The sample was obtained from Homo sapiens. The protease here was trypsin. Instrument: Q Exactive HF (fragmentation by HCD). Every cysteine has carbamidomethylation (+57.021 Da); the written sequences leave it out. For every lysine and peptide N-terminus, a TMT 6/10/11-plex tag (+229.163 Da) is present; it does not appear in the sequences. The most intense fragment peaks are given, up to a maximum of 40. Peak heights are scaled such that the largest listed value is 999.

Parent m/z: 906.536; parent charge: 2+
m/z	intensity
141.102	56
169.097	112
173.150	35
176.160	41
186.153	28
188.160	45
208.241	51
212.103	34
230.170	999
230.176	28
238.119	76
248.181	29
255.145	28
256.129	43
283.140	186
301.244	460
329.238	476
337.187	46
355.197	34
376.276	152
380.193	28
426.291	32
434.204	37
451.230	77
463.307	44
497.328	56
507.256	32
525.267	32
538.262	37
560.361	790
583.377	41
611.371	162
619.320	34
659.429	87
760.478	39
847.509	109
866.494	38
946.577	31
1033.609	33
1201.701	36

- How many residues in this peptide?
  It contains 14 residues.

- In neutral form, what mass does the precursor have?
  1811.057 Da, where the mass equals 2 times (m/z − 1.00728).

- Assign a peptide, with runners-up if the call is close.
  VPANPASVSTVPSK [0.99]

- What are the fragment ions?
  230.170	tag ion
560.361	y(3)
329.238	b(1)
301.244	a(1)
283.140	internal PAN
611.371	b(4)
376.276	y(1)
169.097	internal PA
847.509	y(6)
659.429	y(4)
451.230	internal PANPA
238.119	internal PAS-H2O
497.328	b(3)
141.102	internal PA-CO
463.307	y(2)
256.129	internal PAS
583.377	a(4)
760.478	y(5)
866.494	b(7)
538.262	internal PANPAS
1201.701	y(10)
212.103	internal NP
355.197	internal PASV
1033.609	y(8)
426.291	b(2)
946.577	y(7)
380.193	internal PANP

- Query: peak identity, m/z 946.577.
  The m/z 946.577 peak is y(7), meaning the last 7 residues (VSTVPSK), charge 1+.

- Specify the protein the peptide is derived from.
  Mitochondrial antiviral-signaling protein (MAVS, Q7Z434), residues 312 to 325.

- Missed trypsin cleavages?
  None.

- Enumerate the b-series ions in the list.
  b1, b2, b3, b4 and b7.